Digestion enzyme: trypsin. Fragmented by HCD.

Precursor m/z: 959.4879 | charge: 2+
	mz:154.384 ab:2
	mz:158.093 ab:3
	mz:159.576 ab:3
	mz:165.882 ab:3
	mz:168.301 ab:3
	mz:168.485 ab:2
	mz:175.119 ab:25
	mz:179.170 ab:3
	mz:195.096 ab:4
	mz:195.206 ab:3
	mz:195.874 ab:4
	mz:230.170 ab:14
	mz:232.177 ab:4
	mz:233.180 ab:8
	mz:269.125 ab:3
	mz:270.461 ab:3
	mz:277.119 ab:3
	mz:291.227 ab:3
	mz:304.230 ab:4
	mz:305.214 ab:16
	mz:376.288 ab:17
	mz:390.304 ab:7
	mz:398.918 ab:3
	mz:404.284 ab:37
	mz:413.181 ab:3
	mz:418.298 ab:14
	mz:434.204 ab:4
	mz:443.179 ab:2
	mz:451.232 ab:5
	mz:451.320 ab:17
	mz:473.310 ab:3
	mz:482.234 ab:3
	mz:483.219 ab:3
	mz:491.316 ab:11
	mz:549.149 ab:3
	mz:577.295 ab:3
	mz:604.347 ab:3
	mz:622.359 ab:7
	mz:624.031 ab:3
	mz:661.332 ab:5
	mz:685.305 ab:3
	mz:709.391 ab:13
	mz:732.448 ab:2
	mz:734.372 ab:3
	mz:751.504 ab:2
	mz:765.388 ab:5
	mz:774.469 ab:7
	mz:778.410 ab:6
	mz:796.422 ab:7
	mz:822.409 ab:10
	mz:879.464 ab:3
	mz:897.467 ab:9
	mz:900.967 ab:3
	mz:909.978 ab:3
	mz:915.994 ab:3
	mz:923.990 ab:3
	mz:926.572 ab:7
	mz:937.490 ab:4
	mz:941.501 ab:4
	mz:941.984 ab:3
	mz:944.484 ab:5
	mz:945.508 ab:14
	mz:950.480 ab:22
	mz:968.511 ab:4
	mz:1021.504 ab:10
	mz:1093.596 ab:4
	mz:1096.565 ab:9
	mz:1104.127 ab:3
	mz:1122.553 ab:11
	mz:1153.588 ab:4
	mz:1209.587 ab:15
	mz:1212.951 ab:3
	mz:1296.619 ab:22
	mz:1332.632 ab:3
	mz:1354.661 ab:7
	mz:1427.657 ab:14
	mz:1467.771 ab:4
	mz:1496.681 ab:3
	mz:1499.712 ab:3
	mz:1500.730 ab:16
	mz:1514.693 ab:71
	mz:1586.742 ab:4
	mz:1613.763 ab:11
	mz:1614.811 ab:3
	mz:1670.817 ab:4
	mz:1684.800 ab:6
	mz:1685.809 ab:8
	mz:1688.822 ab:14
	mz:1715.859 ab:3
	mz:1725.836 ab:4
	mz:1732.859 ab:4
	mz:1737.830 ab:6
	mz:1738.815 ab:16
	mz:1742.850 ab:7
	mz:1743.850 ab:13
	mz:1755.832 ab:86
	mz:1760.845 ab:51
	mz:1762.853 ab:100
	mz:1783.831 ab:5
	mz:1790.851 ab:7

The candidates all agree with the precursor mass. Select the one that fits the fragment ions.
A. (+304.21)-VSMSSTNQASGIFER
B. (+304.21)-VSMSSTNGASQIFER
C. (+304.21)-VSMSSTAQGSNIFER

Best fit: C
Matches (b and y ions) = 18 for A, 18 for B and 23 for C.

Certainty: almost certain
What each peak is: y14 (1514.693), b1 (404.284), y1 (175.119), y12 (1296.619), y8 (950.480), a1 (376.288), tag ion (305.214), y11 (1209.587), y13 (1427.657), b4 (709.391), b14 (1743.850), b2 (491.316), y10 (1122.553), y7 (822.409), y9 (1021.504), b6 (897.467), b8 (1096.565), b11 (1354.661), b5 (796.422), b3 (622.359), b5-18 (778.410), y6 (765.388), y3 (451.232), y5-17 (661.332), b7 (968.511), y3-17 (434.204), b14-18 (1725.836), b9 (1153.588), y14-18 (1496.681), a14 (1715.859), int FE (277.119), b13 (1614.811), b3-18 (604.347), b6-18 (879.464), b2-18 (473.310), y1-17 (158.093)